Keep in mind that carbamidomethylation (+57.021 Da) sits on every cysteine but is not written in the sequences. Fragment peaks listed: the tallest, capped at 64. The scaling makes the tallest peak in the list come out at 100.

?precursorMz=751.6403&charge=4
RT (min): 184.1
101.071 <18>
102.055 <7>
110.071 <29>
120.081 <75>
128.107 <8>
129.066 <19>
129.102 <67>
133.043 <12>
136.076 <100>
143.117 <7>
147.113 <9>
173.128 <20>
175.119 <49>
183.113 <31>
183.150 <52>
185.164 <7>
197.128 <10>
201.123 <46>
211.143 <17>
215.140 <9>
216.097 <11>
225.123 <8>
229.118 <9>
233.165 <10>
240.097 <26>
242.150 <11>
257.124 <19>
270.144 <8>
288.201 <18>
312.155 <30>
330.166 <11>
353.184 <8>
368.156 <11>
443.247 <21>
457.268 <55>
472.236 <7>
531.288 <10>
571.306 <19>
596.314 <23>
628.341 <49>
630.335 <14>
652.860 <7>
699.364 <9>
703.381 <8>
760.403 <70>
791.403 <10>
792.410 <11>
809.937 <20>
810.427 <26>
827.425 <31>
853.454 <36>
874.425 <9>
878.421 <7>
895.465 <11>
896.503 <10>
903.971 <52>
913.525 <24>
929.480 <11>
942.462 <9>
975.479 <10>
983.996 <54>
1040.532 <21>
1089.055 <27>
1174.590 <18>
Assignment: VTELQQQPLCTSVNTIYDNAVQGLRR
Est. probability: 0.99
Mods: only the fixed ones; Formula: C127H211N39O43S; Theoretical neutral mass: 3002.5244 Da; Bond coverage: 17 of 25; From protein: Leucine-rich repeat-containing protein 59 (LRRC59, Q96AG4); Protein positions: 268-293; Organism: Homo sapiens; Measured neutral mass: 3002.532 Da; Stretches of unproven order: V1-T2, Y17-D18, N19-R25
What each peak is:
- imm. Y, 136.076
- y13^2, 760.403
- y8^2, 457.268
- y17^2, 983.996
- y16^2, 903.971
- internal PL-CO, 183.150
- y1, 175.119
- b2, 201.123
- y15^2, 853.454
- b2-H2O, 183.113
- b7, 827.425
- b3-H2O, 312.155
- y19^2, 1089.055
- y8, 913.525
- y10^2, 596.314
- b4, 443.247
- y18^2, 1040.532
- y14^2, 809.937
- a2, 173.128
- b5, 571.306
- internal QQ, 257.124
- imm. Q, 101.071
- y10-NH3, 1174.590
- internal PL, 211.143
- imm. C(cam), 133.043
- b3, 330.166
- internal NT, 216.097
- y16-NH3^2, 895.465
- internal LQ, 242.150
- y17-NH3^2, 975.479
- internal TI-H2O, 197.128
- y8-NH3, 896.503
- b6, 699.364
- internal TI, 215.140
- y12^2, 703.381
- imm. E, 102.055
- y11^2, 652.860

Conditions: Species sampled: Homo sapiens. Recorded for this sample: material: fibroblast cells; treatment: interleukin 1-beta; extract: nuclear protein fraction; method: data-dependent LC-MS/MS, Q Exactive, label-free. Protease for the digest: trypsin. The fragments were produced by HCD.